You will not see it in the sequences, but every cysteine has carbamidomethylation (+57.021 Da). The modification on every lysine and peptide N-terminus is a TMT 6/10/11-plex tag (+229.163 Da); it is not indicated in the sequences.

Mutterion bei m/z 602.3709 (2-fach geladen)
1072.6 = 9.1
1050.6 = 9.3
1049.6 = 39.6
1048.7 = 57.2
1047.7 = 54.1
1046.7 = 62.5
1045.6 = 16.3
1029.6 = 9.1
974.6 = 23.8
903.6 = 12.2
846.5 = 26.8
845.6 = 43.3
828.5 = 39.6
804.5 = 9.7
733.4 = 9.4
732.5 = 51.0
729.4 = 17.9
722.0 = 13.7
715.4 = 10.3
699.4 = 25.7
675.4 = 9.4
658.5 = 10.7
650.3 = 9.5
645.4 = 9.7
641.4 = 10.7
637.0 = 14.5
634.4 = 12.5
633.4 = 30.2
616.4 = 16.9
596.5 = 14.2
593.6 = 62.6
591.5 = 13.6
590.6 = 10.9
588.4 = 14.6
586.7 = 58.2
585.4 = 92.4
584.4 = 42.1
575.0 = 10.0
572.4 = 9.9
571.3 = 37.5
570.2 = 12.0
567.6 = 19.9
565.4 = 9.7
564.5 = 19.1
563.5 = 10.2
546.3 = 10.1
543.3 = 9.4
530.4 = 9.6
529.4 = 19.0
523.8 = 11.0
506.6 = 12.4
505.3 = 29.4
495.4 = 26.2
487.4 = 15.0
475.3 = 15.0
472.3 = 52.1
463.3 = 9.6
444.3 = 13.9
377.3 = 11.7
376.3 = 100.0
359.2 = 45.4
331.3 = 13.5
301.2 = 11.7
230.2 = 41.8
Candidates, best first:
#1 AVELGEK - tentative, 45%
#2 AVEEAVK - doubtful, 15%
#3 other - tentative, 40%
Peak assignments (top candidate): 376.3 (y1) | 593.6 (prec-18^2+) | 359.2 (y1-17) | 828.5 (b6) | 505.3 (y2) | 699.4 (b5) | 529.4 (b3) | 903.6 (y6) | 301.2 (b1) | 377.3 (y1 isotope) | 804.5 (y5) | 675.4 (y4)

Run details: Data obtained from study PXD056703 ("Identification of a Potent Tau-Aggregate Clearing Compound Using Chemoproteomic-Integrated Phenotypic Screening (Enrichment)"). The sample derives from Homo sapiens. The sample: strain: SH-SY5Y; material: cell lysate; extract: streptavidin enrichment of probe-labelled proteins. Digestion enzyme: trypsin. The instrument in this experiment was Orbitrap Fusion Lumos; ions were fragmented by CID. Fragment tolerance: 0.5 m/z.